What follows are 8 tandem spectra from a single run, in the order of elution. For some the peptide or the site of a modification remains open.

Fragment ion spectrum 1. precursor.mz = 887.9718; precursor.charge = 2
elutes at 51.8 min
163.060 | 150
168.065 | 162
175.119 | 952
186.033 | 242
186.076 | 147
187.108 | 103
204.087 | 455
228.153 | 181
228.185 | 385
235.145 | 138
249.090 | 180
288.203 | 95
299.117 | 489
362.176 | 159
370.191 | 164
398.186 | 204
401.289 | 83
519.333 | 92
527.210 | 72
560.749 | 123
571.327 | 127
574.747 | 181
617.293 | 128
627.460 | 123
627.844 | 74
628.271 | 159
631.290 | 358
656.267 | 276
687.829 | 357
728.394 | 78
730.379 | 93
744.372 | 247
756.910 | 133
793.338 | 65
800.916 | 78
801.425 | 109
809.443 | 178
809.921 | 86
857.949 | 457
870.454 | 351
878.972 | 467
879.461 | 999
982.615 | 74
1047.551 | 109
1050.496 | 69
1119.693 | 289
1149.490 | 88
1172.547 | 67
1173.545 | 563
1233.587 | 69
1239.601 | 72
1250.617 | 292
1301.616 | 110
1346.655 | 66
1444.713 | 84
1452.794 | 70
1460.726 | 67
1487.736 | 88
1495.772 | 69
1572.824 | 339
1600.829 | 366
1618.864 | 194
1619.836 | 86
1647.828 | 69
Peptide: YVGGQEHFAHLLILR + a sodium ion in place of a proton (+21.982 Da) (site open)
Posterior probability: 90%
Protein: Alpha-1-acid glycoprotein 1 (ORM1, P02763); Position in protein: 109-123
Ions assigned:
163.060 | 150 (unknown)
168.065 | 162 (unknown)
175.119 | 952 (y1)
186.033 | 242 (unknown)
186.076 | 147 (unknown)
187.108 | 103 (unknown)
204.087 | 455 (unknown)
228.153 | 181 (unknown)
228.185 | 385 (unknown)
235.145 | 138 (a2)
249.090 | 180 (unknown)
288.203 | 95 (y2)
299.117 | 489 (unknown)
362.176 | 159 (unknown)
370.191 | 164 (unknown)
398.186 | 204 (unknown)
401.289 | 83 (y3)
519.333 | 92 (unknown)
527.210 | 72 (unknown)
560.749 | 123 (unknown)
571.327 | 127 (unknown)
574.747 | 181 (b10^2)
617.293 | 128 (unknown)
627.460 | 123 (y5)
627.844 | 74 (unknown)
628.271 | 159 (a6)
631.290 | 358 (b11^2)
656.267 | 276 (b6)
687.829 | 357 (b12^2)
728.394 | 78 (y12^2)
730.379 | 93 (unknown)
744.372 | 247 (b13^2)
756.910 | 133 (y13^2)
793.338 | 65 (b7)
800.916 | 78 (b14^2)
801.425 | 109 (unknown)
809.443 | 178 (unknown)
809.921 | 86 (unknown)
857.949 | 457 (unknown)
870.454 | 351 (unknown)
878.972 | 467 (prec-H2O^2)
879.461 | 999 (prec-NH3^2)
982.615 | 74 (y8)
1047.551 | 109 (unknown)
1050.496 | 69 (unknown)
1119.693 | 289 (y9)
1149.490 | 88 (unknown)
1172.547 | 67 (unknown)
1173.545 | 563 (unknown)
1233.587 | 69 (unknown)
1239.601 | 72 (unknown)
1250.617 | 292 (unknown)
1301.616 | 110 (unknown)
1346.655 | 66 (unknown)
1444.713 | 84 (unknown)
1452.794 | 70 (unknown)
1460.726 | 67 (unknown)
1487.736 | 88 (b13)
1495.772 | 69 (y13-NH3)
1572.824 | 339 (a14)
1600.829 | 366 (b14)
1618.864 | 194 (unknown)
1619.836 | 86 (unknown)
1647.828 | 69 (unknown)

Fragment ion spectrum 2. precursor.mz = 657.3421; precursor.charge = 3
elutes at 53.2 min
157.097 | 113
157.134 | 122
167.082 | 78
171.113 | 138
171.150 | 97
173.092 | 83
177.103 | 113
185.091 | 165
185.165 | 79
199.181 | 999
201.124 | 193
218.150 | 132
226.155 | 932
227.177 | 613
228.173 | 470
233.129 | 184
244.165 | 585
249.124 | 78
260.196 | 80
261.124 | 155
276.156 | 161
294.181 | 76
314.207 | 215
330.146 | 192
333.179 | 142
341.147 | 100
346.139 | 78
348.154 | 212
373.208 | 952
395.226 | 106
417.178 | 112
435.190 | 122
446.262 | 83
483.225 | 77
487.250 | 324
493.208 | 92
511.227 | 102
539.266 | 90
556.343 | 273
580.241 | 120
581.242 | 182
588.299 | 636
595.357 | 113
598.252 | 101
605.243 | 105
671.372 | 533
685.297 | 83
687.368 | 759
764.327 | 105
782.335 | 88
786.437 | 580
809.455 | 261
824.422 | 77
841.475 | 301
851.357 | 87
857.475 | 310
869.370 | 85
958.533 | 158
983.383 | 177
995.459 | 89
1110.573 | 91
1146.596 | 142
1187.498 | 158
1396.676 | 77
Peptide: LLSPYSYSTTAVVTNPKE
Posterior probability: 99%
Elemental formula: C89H140N20O30; Protein: Transthyretin (TTR, P02766); Position in protein: 130-147
Ions assigned:
157.097 | 113 (internal SP-CO)
157.134 | 122 (unknown)
167.082 | 78 (internal SP-H2O)
171.113 | 138 (internal AV)
171.150 | 97 (unknown)
173.092 | 83 (internal TA)
177.103 | 113 (unknown)
185.091 | 165 (internal SP)
185.165 | 79 (unknown)
199.181 | 999 (a2)
201.124 | 193 (internal LS)
218.150 | 132 (unknown)
226.155 | 932 (internal PK)
227.177 | 613 (b2)
228.173 | 470 (unknown)
233.129 | 184 (internal PY-CO)
244.165 | 585 (unknown)
249.124 | 78 (unknown)
260.196 | 80 (unknown)
261.124 | 155 (internal PY)
276.156 | 161 (y2)
294.181 | 76 (unknown)
314.207 | 215 (b3)
330.146 | 192 (internal SPY-H2O)
333.179 | 142 (unknown)
341.147 | 100 (unknown)
346.139 | 78 (unknown)
348.154 | 212 (internal SPY)
373.208 | 952 (y3)
395.226 | 106 (unknown)
417.178 | 112 (unknown)
435.190 | 122 (internal SPYS)
446.262 | 83 (unknown)
483.225 | 77 (unknown)
487.250 | 324 (y4)
493.208 | 92 (unknown)
511.227 | 102 (unknown)
539.266 | 90 (unknown)
556.343 | 273 (unknown)
580.241 | 120 (unknown)
581.242 | 182 (unknown)
588.299 | 636 (y5)
595.357 | 113 (unknown)
598.252 | 101 (internal PYSYS)
605.243 | 105 (unknown)
671.372 | 533 (unknown)
685.297 | 83 (unknown)
687.368 | 759 (y6)
764.327 | 105 (unknown)
782.335 | 88 (unknown)
786.437 | 580 (y7)
809.455 | 261 (unknown)
824.422 | 77 (b7)
841.475 | 301 (unknown)
851.357 | 87 (unknown)
857.475 | 310 (y8)
869.370 | 85 (unknown)
958.533 | 158 (y9)
983.383 | 177 (unknown)
995.459 | 89 (unknown)
1110.573 | 91 (unknown)
1146.596 | 142 (y11)
1187.498 | 158 (unknown)
1396.676 | 77 (unknown)

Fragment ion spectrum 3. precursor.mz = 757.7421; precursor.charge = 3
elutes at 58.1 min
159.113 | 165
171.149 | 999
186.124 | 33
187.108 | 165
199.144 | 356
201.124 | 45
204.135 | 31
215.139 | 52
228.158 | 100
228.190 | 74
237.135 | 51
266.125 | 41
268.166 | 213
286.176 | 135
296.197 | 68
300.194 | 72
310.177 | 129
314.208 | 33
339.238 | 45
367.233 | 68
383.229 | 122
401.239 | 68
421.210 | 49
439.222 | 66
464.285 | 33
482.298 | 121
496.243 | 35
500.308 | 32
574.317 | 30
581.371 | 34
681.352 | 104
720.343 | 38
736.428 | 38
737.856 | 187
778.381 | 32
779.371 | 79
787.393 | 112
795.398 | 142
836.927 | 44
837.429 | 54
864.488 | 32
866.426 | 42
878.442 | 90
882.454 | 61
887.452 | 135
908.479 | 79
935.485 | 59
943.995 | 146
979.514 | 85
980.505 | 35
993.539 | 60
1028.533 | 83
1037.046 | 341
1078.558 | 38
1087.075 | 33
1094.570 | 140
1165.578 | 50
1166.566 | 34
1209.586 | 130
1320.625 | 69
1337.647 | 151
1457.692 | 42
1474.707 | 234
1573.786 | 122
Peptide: VVSVLTVVHQDWLNGK[+57.0215]EYK
Posterior probability: 65%
Could also be: VVSVLTVVHQDWLNGKEYK[+57.0215] (confidence 10%)
Ions assigned, taking the likeliest candidate:
159.113 | 165 (internal VS-CO)
171.149 | 999 (a2)
186.124 | 33 (unknown)
187.108 | 165 (internal VS)
199.144 | 356 (b2)
201.124 | 45 (internal TV)
204.135 | 31 (unknown)
215.139 | 52 (internal LT)
228.158 | 100 (unknown)
228.190 | 74 (unknown)
237.135 | 51 (internal VH)
266.125 | 41 (internal HQ)
268.166 | 213 (b3-H2O)
286.176 | 135 (b3)
296.197 | 68 (internal VLT-H2O)
300.194 | 72 (internal SVL)
310.177 | 129 (y2)
314.208 | 33 (internal VLT)
339.238 | 45 (unknown)
367.233 | 68 (b4-H2O)
383.229 | 122 (unknown)
401.239 | 68 (internal SVLT)
421.210 | 49 (y3-H2O)
439.222 | 66 (y3)
464.285 | 33 (unknown)
482.298 | 121 (unknown)
496.243 | 35 (unknown)
500.308 | 32 (unknown)
574.317 | 30 (unknown)
581.371 | 34 (b6-H2O)
681.352 | 104 (y5)
720.343 | 38 (unknown)
736.428 | 38 (unknown)
737.856 | 187 (y11^2)
778.381 | 32 (y6-NH3)
779.371 | 79 (unknown)
787.393 | 112 (y12^2)
795.398 | 142 (y6)
836.927 | 44 (y13^2)
837.429 | 54 (y13^2 isotope)
864.488 | 32 (unknown)
866.426 | 42 (unknown)
878.442 | 90 (y14-H2O^2)
882.454 | 61 (unknown)
887.452 | 135 (y14^2)
908.479 | 79 (y7)
935.485 | 59 (y15-NH3^2)
943.995 | 146 (y15^2)
979.514 | 85 (unknown)
980.505 | 35 (unknown)
993.539 | 60 (y16^2)
1028.533 | 83 (y17-NH3^2)
1037.046 | 341 (y17^2)
1078.558 | 38 (unknown)
1087.075 | 33 (unknown)
1094.570 | 140 (y8)
1165.578 | 50 (unknown)
1166.566 | 34 (unknown)
1209.586 | 130 (y9)
1320.625 | 69 (y10-NH3)
1337.647 | 151 (y10)
1457.692 | 42 (y11-NH3)
1474.707 | 234 (y11)
1573.786 | 122 (y12)

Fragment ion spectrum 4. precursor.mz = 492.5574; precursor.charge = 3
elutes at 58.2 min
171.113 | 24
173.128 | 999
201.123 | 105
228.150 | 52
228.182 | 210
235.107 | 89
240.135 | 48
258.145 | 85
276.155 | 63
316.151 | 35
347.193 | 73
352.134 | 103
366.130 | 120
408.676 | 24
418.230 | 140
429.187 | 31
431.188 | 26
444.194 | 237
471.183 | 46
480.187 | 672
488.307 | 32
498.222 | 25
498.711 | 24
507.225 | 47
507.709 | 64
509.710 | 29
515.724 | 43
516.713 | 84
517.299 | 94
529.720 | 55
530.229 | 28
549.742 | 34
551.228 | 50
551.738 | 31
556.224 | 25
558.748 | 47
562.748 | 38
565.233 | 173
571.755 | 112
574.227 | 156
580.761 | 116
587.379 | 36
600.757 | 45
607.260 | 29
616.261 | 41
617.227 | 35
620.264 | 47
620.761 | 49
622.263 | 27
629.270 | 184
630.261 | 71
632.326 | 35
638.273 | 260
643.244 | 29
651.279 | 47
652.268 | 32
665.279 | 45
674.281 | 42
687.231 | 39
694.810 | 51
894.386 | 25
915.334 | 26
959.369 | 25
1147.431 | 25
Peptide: SLDFTELDVAAEK with a calcium ion in place of two protons (+37.947 Da); the site is not settled
Posterior probability: 90%
Protein: Angiotensinogen (AGT, P01019); Position in protein: 229-241
Ions assigned:
171.113 | 24 (internal VA)
173.128 | 999 (a2)
201.123 | 105 (b2)
228.150 | 52 (unknown)
228.182 | 210 (unknown)
235.107 | 89 (unknown)
240.135 | 48 (unknown)
258.145 | 85 (y2-H2O)
276.155 | 63 (y2)
316.151 | 35 (b3)
347.193 | 73 (y3)
352.134 | 103 (unknown)
366.130 | 120 (unknown)
408.676 | 24 (unknown)
418.230 | 140 (y4)
429.187 | 31 (unknown)
431.188 | 26 (unknown)
444.194 | 237 (unknown)
471.183 | 46 (unknown)
480.187 | 672 (unknown)
488.307 | 32 (unknown)
498.222 | 25 (y9-H2O^2)
498.711 | 24 (y9-NH3^2)
507.225 | 47 (y9^2)
507.709 | 64 (unknown)
509.710 | 29 (unknown)
515.724 | 43 (unknown)
516.713 | 84 (unknown)
517.299 | 94 (y5)
529.720 | 55 (unknown)
530.229 | 28 (unknown)
549.742 | 34 (unknown)
551.228 | 50 (unknown)
551.738 | 31 (unknown)
556.224 | 25 (unknown)
558.748 | 47 (unknown)
562.748 | 38 (unknown)
565.233 | 173 (unknown)
571.755 | 112 (y10-H2O^2)
574.227 | 156 (unknown)
580.761 | 116 (y10^2)
587.379 | 36 (unknown)
600.757 | 45 (unknown)
607.260 | 29 (unknown)
616.261 | 41 (unknown)
617.227 | 35 (unknown)
620.264 | 47 (unknown)
620.761 | 49 (unknown)
622.263 | 27 (unknown)
629.270 | 184 (y11-H2O^2)
630.261 | 71 (unknown)
632.326 | 35 (y6)
638.273 | 260 (y11^2)
643.244 | 29 (unknown)
651.279 | 47 (unknown)
652.268 | 32 (unknown)
665.279 | 45 (unknown)
674.281 | 42 (unknown)
687.231 | 39 (unknown)
694.810 | 51 (y12^2)
894.386 | 25 (y8-H2O)
915.334 | 26 (unknown)
959.369 | 25 (b8)
1147.431 | 25 (unknown)

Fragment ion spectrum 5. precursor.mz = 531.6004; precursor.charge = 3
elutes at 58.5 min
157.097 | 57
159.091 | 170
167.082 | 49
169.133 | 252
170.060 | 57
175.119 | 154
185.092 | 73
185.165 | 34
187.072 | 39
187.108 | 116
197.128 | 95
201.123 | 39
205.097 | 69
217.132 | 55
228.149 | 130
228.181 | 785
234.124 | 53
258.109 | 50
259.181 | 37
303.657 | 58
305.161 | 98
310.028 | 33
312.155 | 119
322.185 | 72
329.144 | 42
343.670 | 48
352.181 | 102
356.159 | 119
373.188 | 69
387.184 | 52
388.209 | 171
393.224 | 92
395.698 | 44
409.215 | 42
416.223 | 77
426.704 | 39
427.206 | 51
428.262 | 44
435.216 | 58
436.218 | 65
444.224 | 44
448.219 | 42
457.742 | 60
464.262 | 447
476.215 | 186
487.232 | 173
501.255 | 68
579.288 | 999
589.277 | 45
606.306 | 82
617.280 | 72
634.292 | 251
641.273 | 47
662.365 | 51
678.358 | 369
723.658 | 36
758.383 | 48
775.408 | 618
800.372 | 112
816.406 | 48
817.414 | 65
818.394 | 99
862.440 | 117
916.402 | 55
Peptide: WK[+58.0055]NFPSPVDAAFR
Posterior probability: 75%
Ions assigned:
157.097 | 57 (internal PS-CO)
159.091 | 170 (Imm-W)
167.082 | 49 (internal PS-H2O)
169.133 | 252 (internal PV-CO)
170.060 | 57 (unknown)
175.119 | 154 (y1)
185.092 | 73 (internal PS)
185.165 | 34 (unknown)
187.072 | 39 (internal DA)
187.108 | 116 (unknown)
197.128 | 95 (internal PV)
201.123 | 39 (unknown)
205.097 | 69 (unknown)
217.132 | 55 (unknown)
228.149 | 130 (unknown)
228.181 | 785 (unknown)
234.124 | 53 (unknown)
258.109 | 50 (internal DAA)
259.181 | 37 (unknown)
303.657 | 58 (unknown)
305.161 | 98 (y2-NH3)
310.028 | 33 (unknown)
312.155 | 119 (internal PVD)
322.185 | 72 (y2)
329.144 | 42 (unknown)
343.670 | 48 (unknown)
352.181 | 102 (unknown)
356.159 | 119 (b2-NH3)
373.188 | 69 (b2)
387.184 | 52 (unknown)
388.209 | 171 (y7^2)
393.224 | 92 (y3)
395.698 | 44 (unknown)
409.215 | 42 (unknown)
416.223 | 77 (unknown)
426.704 | 39 (unknown)
427.206 | 51 (unknown)
428.262 | 44 (unknown)
435.216 | 58 (unknown)
436.218 | 65 (unknown)
444.224 | 44 (unknown)
448.219 | 42 (internal K[+58.0055]NF)
457.742 | 60 (unknown)
464.262 | 447 (y4)
476.215 | 186 (unknown)
487.232 | 173 (b3)
501.255 | 68 (unknown)
579.288 | 999 (y5)
589.277 | 45 (unknown)
606.306 | 82 (a4)
617.280 | 72 (b4-NH3)
634.292 | 251 (b4)
641.273 | 47 (unknown)
662.365 | 51 (unknown)
678.358 | 369 (y6)
723.658 | 36 (unknown)
758.383 | 48 (y7-NH3)
775.408 | 618 (y7)
800.372 | 112 (b6-H2O)
816.406 | 48 (unknown)
817.414 | 65 (unknown)
818.394 | 99 (b6)
862.440 | 117 (y8)
916.402 | 55 (unknown)

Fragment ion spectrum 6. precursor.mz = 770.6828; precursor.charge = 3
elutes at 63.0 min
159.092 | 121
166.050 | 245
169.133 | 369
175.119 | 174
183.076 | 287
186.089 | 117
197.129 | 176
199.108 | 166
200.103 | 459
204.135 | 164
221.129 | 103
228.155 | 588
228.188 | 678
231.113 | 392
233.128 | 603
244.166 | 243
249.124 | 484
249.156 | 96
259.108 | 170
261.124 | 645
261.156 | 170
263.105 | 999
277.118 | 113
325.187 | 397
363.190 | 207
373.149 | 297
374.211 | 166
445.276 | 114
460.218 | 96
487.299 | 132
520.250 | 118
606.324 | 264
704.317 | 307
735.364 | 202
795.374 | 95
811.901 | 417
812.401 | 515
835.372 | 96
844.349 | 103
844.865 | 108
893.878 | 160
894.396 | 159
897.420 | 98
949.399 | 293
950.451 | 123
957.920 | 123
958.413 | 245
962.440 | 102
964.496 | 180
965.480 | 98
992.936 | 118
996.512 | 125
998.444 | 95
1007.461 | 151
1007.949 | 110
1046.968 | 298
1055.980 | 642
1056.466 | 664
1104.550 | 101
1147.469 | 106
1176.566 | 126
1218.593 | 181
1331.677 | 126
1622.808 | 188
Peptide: AQPVQVAEGSEPDGFWEALGGK with a calcium ion in place of two protons (+37.947 Da); the site is not settled
Posterior probability: 40%
Ions assigned:
159.092 | 121 (Imm-W)
166.050 | 245 (unknown)
169.133 | 369 (unknown)
175.119 | 174 (unknown)
183.076 | 287 (b2-NH3)
186.089 | 117 (unknown)
197.129 | 176 (unknown)
199.108 | 166 (unknown)
200.103 | 459 (b2)
204.135 | 164 (y2)
221.129 | 103 (unknown)
228.155 | 588 (unknown)
228.188 | 678 (unknown)
231.113 | 392 (unknown)
233.128 | 603 (unknown)
244.166 | 243 (unknown)
249.124 | 484 (unknown)
249.156 | 96 (unknown)
259.108 | 170 (unknown)
261.124 | 645 (unknown)
261.156 | 170 (y3)
263.105 | 999 (unknown)
277.118 | 113 (unknown)
325.187 | 397 (internal QPV)
363.190 | 207 (unknown)
373.149 | 297 (unknown)
374.211 | 166 (unknown)
445.276 | 114 (y5)
460.218 | 96 (unknown)
487.299 | 132 (unknown)
520.250 | 118 (unknown)
606.324 | 264 (b6-NH3)
704.317 | 307 (y20^3)
735.364 | 202 (unknown)
795.374 | 95 (unknown)
811.901 | 417 (unknown)
812.401 | 515 (unknown)
835.372 | 96 (unknown)
844.349 | 103 (y16^2)
844.865 | 108 (unknown)
893.878 | 160 (y17^2)
894.396 | 159 (unknown)
897.420 | 98 (unknown)
949.399 | 293 (y18-NH3^2)
950.451 | 123 (unknown)
957.920 | 123 (y18^2)
958.413 | 245 (unknown)
962.440 | 102 (unknown)
964.496 | 180 (y9)
965.480 | 98 (unknown)
992.936 | 118 (unknown)
996.512 | 125 (unknown)
998.444 | 95 (y19-H2O^2)
1007.461 | 151 (y19^2)
1007.949 | 110 (unknown)
1046.968 | 298 (y20-H2O^2)
1055.980 | 642 (y20^2)
1056.466 | 664 (unknown)
1104.550 | 101 (unknown)
1147.469 | 106 (unknown)
1176.566 | 126 (y11)
1218.593 | 181 (unknown)
1331.677 | 126 (unknown)
1622.808 | 188 (unknown)

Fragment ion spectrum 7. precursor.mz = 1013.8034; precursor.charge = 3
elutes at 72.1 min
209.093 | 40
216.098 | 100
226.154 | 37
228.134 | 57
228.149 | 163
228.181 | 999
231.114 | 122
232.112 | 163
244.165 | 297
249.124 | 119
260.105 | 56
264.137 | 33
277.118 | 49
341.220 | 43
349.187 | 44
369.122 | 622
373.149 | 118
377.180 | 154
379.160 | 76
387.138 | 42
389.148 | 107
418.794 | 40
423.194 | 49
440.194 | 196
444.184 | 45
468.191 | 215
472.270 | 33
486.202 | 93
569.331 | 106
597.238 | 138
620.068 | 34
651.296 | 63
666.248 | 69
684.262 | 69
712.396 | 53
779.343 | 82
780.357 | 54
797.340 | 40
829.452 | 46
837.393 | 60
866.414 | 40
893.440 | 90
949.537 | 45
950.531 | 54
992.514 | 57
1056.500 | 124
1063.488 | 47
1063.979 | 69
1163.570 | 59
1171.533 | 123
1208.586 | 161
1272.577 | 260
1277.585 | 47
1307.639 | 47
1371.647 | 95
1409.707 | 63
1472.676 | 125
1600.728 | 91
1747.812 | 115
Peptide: EPC[+57.0215]VESLVSQYFQTVTDYGK[+57.0215]DLM[+15.9949]EK
Posterior probability: 70%
Ions assigned:
209.093 | 40 (b2-H2O)
216.098 | 100 (unknown)
226.154 | 37 (unknown)
228.134 | 57 (unknown)
228.149 | 163 (unknown)
228.181 | 999 (unknown)
231.114 | 122 (unknown)
232.112 | 163 (unknown)
244.165 | 297 (unknown)
249.124 | 119 (unknown)
260.105 | 56 (unknown)
264.137 | 33 (unknown)
277.118 | 49 (unknown)
341.220 | 43 (unknown)
349.187 | 44 (unknown)
369.122 | 622 (b3-H2O)
373.149 | 118 (unknown)
377.180 | 154 (internal FQT)
379.160 | 76 (internal SQY)
387.138 | 42 (b3)
389.148 | 107 (internal C[+57.0215]VE)
418.794 | 40 (unknown)
423.194 | 49 (y3)
440.194 | 196 (unknown)
444.184 | 45 (unknown)
468.191 | 215 (b4-H2O)
472.270 | 33 (unknown)
486.202 | 93 (b4)
569.331 | 106 (unknown)
597.238 | 138 (b5-H2O)
620.068 | 34 (unknown)
651.296 | 63 (y5)
666.248 | 69 (unknown)
684.262 | 69 (b6-H2O)
712.396 | 53 (unknown)
779.343 | 82 (unknown)
780.357 | 54 (unknown)
797.340 | 40 (b7-H2O)
829.452 | 46 (unknown)
837.393 | 60 (unknown)
866.414 | 40 (unknown)
893.440 | 90 (y7)
949.537 | 45 (unknown)
950.531 | 54 (unknown)
992.514 | 57 (unknown)
1056.500 | 124 (y8)
1063.488 | 47 (y17^2)
1063.979 | 69 (unknown)
1163.570 | 59 (unknown)
1171.533 | 123 (y9)
1208.586 | 161 (y10-CH4SO)
1272.577 | 260 (y10)
1277.585 | 47 (y21^2)
1307.639 | 47 (y11-CH4SO)
1371.647 | 95 (y11)
1409.707 | 63 (unknown)
1472.676 | 125 (y12)
1600.728 | 91 (y13)
1747.812 | 115 (y14)

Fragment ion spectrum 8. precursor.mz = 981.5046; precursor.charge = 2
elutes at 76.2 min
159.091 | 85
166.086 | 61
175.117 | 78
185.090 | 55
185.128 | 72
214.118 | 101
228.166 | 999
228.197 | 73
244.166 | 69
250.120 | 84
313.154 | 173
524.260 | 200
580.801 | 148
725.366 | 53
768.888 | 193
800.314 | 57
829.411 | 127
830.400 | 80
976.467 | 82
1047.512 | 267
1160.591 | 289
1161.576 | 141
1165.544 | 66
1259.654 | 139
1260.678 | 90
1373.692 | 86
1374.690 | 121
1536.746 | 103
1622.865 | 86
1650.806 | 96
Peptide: ELDRDTVFALVNYIFF
Posterior probability: 99%
Elemental formula: C94H136N20O26; Protein: Alpha-1-antitrypsin (SERPINA1, P01009); Position in protein: 199-214
Ions assigned:
159.091 | 85 (unknown)
166.086 | 61 (y1)
175.117 | 78 (unknown)
185.090 | 55 (unknown)
185.128 | 72 (internal AL)
214.118 | 101 (internal VN)
228.166 | 999 (unknown)
228.197 | 73 (unknown)
244.166 | 69 (unknown)
250.120 | 84 (unknown)
313.154 | 173 (y2)
524.260 | 200 (b9^2)
580.801 | 148 (b10^2)
725.366 | 53 (unknown)
768.888 | 193 (b13^2)
800.314 | 57 (unknown)
829.411 | 127 (b7)
830.400 | 80 (unknown)
976.467 | 82 (b8)
1047.512 | 267 (b9)
1160.591 | 289 (b10)
1161.576 | 141 (unknown)
1165.544 | 66 (unknown)
1259.654 | 139 (b11)
1260.678 | 90 (unknown)
1373.692 | 86 (b12)
1374.690 | 121 (b12 isotope)
1536.746 | 103 (b13)
1622.865 | 86 (unknown)
1650.806 | 96 (unknown)

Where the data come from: The biological source of the sample is Homo sapiens. Digestion was done with trypsin. Fragmentation by HCD.